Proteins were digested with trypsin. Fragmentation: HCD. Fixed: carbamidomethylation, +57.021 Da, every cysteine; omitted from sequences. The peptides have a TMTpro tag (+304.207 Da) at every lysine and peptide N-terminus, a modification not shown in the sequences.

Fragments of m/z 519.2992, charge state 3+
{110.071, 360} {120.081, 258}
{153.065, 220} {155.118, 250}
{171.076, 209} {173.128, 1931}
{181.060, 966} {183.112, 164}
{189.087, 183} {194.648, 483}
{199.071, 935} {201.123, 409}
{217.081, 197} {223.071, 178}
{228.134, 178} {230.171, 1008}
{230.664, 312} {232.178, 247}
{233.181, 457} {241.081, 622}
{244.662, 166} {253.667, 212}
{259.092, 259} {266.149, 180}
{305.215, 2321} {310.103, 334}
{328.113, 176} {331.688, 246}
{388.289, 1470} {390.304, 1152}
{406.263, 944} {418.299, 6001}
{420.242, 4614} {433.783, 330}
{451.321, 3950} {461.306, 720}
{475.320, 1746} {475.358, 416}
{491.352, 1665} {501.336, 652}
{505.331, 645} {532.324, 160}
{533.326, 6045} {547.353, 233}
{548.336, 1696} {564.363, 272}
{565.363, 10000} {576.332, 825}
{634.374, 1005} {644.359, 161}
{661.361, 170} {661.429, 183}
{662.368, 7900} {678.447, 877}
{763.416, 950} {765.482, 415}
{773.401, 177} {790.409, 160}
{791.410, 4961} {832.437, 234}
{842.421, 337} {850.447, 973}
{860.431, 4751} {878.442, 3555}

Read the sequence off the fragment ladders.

For precursor m/z 519.2992 and charge 3+: neutral mass 1554.876 Da.

Reading the y ions from the C-terminus, with water plus a proton (19.018) as the start:
y1 451.321: +432.303 = K(+304.21)
y2 565.363: +114.042 = N
y3 678.447: +113.084 = L/I
y4 765.482: +87.035 = S
Taking the last y ion from MH+ leaves 790.40 = a gap of unknown composition

Here is the b series, read from the N-terminus and starting from a proton (1.007):
b1 420.242: +419.235 = D with the terminal +304.21
b2 533.326: +113.084 = L/I
b3 662.368: +129.042 = E
b4 791.410: +129.042 = E
b5 878.442: +87.032 = S
From the final b ion to the full peptide (MH+, water subtracted): 659.43 = a gap of unknown composition

Matched to DLEESINK, 1554.875 Da calc. The mass differences alone cannot distinguish L from I.

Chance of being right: 0.99
Peak labels: 451.321 is y1, 565.363 is y2, 678.447 is y3, 765.482 is y4, 420.242 is b1, 533.326 is b2, 662.368 is b3, 791.410 is b4, 878.442 is b5, 547.353 is y2-H2O, 548.336 is y2-NH3, 644.359 is b3-H2O, 773.401 is b4-H2O, 860.431 is b5-H2O, 505.331 is a2, 634.374 is a3, 763.416 is a4, 850.447 is a5, 173.128 is internal-SI-CO, 183.112 is internal-SI-H2O, 189.087 is internal-ES-CO, 199.071 is internal-ES-H2O, 201.123 is internal-SI, 217.081 is internal-ES, 228.134 is internal-IN, 241.081 is internal-EE-H2O, 259.092 is internal-EE, 305.215 is cleaved tag